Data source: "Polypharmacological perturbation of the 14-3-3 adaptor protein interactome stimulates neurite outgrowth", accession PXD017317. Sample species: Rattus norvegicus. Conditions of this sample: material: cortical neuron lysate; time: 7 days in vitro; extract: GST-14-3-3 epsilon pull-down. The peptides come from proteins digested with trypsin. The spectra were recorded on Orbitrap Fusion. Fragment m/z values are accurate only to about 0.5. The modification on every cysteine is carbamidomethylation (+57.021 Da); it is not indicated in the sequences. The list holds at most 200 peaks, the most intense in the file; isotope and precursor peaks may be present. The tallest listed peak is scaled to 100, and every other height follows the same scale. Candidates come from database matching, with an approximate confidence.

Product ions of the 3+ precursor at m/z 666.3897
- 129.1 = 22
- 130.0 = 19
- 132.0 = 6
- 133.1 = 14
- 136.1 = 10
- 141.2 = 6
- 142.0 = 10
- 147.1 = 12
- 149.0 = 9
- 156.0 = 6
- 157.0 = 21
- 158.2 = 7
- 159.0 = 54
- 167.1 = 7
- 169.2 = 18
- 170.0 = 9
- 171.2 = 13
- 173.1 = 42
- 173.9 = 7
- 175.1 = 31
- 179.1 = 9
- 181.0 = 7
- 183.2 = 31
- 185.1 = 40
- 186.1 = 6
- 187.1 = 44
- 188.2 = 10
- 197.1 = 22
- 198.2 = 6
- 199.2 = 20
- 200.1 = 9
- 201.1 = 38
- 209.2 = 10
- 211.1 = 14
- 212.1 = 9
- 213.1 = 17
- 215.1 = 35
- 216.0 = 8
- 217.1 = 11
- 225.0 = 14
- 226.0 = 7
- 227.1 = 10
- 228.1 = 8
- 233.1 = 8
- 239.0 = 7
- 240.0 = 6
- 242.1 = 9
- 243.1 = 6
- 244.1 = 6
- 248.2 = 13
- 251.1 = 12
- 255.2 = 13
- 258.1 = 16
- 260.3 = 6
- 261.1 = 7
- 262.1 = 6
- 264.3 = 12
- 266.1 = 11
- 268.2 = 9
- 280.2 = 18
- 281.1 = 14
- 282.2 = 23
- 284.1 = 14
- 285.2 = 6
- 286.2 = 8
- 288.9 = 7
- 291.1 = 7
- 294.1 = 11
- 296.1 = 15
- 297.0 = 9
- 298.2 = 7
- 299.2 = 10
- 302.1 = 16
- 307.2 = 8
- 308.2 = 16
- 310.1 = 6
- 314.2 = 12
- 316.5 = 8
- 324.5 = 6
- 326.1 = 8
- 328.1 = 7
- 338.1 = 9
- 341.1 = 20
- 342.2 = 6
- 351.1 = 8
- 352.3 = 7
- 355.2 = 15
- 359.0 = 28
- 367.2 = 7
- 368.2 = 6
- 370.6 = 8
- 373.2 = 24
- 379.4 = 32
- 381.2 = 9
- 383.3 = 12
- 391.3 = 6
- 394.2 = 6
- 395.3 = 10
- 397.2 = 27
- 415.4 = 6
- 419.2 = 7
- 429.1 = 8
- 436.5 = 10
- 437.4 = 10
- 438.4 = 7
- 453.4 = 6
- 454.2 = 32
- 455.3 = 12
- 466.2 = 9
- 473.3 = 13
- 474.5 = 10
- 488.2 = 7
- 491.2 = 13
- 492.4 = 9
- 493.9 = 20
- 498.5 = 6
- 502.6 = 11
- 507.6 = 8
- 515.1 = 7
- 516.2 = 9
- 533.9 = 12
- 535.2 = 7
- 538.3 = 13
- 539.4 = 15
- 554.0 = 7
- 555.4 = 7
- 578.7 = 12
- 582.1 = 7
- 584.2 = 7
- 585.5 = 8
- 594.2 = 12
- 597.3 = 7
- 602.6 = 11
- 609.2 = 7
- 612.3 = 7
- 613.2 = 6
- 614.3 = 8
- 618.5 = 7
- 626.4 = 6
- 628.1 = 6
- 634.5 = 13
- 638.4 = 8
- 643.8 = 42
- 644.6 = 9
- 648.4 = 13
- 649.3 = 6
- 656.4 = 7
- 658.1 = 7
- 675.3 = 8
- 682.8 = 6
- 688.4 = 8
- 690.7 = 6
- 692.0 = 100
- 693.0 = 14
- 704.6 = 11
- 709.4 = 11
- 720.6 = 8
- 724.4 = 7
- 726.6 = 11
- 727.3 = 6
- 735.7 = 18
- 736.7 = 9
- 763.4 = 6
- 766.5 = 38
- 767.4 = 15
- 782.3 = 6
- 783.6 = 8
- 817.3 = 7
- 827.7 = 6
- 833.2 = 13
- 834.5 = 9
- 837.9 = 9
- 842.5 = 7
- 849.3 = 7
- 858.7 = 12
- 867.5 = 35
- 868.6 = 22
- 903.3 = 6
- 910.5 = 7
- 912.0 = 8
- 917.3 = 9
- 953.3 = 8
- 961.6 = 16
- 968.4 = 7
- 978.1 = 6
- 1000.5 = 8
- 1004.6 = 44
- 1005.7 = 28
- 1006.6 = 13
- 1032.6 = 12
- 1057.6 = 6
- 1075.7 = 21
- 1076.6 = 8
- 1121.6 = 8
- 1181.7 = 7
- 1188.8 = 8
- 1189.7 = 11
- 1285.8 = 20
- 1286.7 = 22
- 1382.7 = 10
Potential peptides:
1. LTVTISPPLAHTGPGPVLAR [confident]
Mods: none
Error: +0.2 ppm
Explained intensity: 24%
Cleavages seen: 12 of 19
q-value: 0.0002
Source protein: Hormone-sensitive lipase (Lipe, P15304)
Residues: 584-603
Order taken from the database: L1-T2, I5-S6, P8-A10, P16-A19
Explained peaks:
y1: 175.1
y5: 555.4
y6: 612.3
y7: 709.4
y8: 766.5
y9: 867.5
y10: 1004.6
y13: 1285.8
y13 2+: 643.8
y14: 1382.7
y14 2+: 692.0
y17 2+: 842.5
b2: 215.1
b3: 314.2
b4: 415.4
b19 2+: 912.0
b2-H2O: 197.1
b6-H2O: 597.3
a2: 187.1
a3: 286.2
b4-H2O or y12 3+: 397.2
y11 2+ or y5-NH3: 538.3
y8 13C: 767.4
y9 13C: 868.6
y10 13C: 1005.7